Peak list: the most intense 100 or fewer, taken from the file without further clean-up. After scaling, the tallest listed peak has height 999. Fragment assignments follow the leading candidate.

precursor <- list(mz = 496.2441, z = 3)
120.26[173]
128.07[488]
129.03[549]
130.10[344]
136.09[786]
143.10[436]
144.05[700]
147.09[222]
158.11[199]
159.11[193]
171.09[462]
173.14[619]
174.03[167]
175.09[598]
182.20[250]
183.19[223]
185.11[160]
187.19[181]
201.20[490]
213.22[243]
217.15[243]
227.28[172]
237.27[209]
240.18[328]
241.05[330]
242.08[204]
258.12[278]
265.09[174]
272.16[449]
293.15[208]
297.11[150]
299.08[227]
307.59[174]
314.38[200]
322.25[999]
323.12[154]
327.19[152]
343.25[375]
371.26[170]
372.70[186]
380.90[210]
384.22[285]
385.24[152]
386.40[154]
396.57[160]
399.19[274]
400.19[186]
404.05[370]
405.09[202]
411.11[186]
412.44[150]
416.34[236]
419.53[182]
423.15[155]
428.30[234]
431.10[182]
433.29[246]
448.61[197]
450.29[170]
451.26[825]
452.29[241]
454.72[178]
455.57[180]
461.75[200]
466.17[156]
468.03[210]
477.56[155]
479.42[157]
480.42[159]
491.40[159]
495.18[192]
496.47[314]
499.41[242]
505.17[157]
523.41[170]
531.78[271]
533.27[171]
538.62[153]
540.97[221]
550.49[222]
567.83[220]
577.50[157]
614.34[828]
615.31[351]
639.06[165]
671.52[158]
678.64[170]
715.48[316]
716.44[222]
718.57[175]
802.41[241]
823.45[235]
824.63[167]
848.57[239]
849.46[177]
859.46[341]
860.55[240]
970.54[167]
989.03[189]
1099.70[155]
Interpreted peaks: y1 = 175.09; y2 = 322.25; y3 = 451.26; y4 = 614.34; y5 = 715.48; y6 = 802.41; y7 = 859.46; b2 = 201.20; b3 = 258.12; b4 = 371.26; b5 = 499.41; b7++ = 343.25; y1-NH3 = 158.11; y3-H2O = 433.29; b3-H2O = 240.18; a2 = 173.14; imm F = 120.26; imm Y = 136.09; y3 iso1 = 452.29; y7 iso1 = 860.55
Candidates: {"VTGLQEGSTYEFR": "confident, 99%"}
Precursor mass error: +0.3 ppm
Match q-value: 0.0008
Taxon: Homo sapiens

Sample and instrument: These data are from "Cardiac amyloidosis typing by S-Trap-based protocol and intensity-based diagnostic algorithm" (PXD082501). Sample from Homo sapiens. Experimental condition: material: endomyocardial biopsy, amyloid-rich microdissected area; clinical group: cardiac amyloidosis; extract: S-Trap tryptic digest. Digestion: trypsin. Fragmentation: HCD; instrument: Orbitrap Fusion. Fragments were measured at unit resolution, so match them within 0.5 m/z.